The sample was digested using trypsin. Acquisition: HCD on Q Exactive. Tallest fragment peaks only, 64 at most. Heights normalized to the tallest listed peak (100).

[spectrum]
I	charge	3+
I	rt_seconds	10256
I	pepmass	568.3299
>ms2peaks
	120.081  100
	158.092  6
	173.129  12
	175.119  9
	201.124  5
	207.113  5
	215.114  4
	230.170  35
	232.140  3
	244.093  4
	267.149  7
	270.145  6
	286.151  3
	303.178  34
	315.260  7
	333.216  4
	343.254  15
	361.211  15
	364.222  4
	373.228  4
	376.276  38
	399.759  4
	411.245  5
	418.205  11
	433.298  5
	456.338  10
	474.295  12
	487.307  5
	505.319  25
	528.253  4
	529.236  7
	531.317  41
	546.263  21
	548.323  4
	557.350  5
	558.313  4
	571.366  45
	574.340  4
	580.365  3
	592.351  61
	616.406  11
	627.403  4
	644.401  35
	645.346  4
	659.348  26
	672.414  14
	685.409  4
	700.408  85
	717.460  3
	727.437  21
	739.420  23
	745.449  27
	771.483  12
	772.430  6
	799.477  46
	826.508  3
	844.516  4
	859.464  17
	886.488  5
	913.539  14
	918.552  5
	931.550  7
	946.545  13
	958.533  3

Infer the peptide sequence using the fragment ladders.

The precursor, m/z 568.3299 with charge state 3+, has neutral mass 1701.968 Da.

y series, C-terminal end first, starting from the mass of water plus a proton (19.018):
y1 175.119: +156.101 = R
y2 232.140: +57.021 = G
y3 303.178: +71.038 = A
y4 418.205: +115.027 = D
y5 546.263: +128.058 = Q
y6 659.348: +113.085 = L/I
y7 772.430: +113.082 = L/I
y8 859.464: +87.034 = S
y9 958.533: +99.069 = V
Gap from the last y ion to MH+: 744.44 = a stretch that the mass alone does not identify

In the b series, reading runs from the N-terminus and begins at a proton (1.007):
b1 361.211: +360.204 = M with the terminal +229.16
b2 474.295: +113.084 = L/I
b3 531.317: +57.022 = G
b4 644.401: +113.084 = L/I
b5 745.449: +101.048 = T
b6 844.516: +99.067 = V
b7 931.550: +87.034 = S

Match: (+229.16)-MLGLTVSLIQDAGR, calculated mass 1701.965 Da. The masses do not tell L from I, so that choice is not read from the ladders.

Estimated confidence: 99%
Labelled peaks:
mz,ion
158.09,y1-NH3
175.12,y1
215.11,y2-NH3
230.17,whole tag
232.14,y2
244.09,int(DAG)
286.15,y3-NH3
303.18,y3
333.22,a1
361.21,b1
418.21,y4
474.30,b2
528.25,y5-H2O
529.24,y5-NH3
531.32,b3
546.26,y5
616.41,a4
644.40,b4
659.35,y6
727.44,b5-H2O
745.45,b5
772.43,y7
826.51,b6-H2O
844.52,b6
859.46,y8
913.54,b7-H2O
931.55,b7
958.53,y9